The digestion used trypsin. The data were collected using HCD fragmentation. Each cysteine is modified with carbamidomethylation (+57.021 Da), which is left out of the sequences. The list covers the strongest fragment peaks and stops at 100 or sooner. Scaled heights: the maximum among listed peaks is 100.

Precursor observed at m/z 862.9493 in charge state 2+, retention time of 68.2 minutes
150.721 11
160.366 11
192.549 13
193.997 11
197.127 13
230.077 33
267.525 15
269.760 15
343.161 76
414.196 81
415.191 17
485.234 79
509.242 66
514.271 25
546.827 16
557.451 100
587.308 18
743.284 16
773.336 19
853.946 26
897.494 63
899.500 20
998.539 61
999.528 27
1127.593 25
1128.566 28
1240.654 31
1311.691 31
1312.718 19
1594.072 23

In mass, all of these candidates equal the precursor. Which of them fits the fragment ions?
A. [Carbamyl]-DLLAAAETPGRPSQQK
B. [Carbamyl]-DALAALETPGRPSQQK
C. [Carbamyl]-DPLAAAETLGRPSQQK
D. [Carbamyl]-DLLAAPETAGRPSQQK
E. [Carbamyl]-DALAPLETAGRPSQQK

Candidate B. The b and y ion matches total 4 for A, 10 for B, 1 for C, 1 for D and 5 for E.

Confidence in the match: almost certain, 99%
Assignments: 230.08 b2 | 343.16 b3 | 414.20 b4 | 485.23 b5 | 587.31 y5 | 853.95 precursor-H2O^2 | 897.49 y8 | 998.54 y9 | 1127.59 y10 | 1240.65 y11 | 1311.69 y12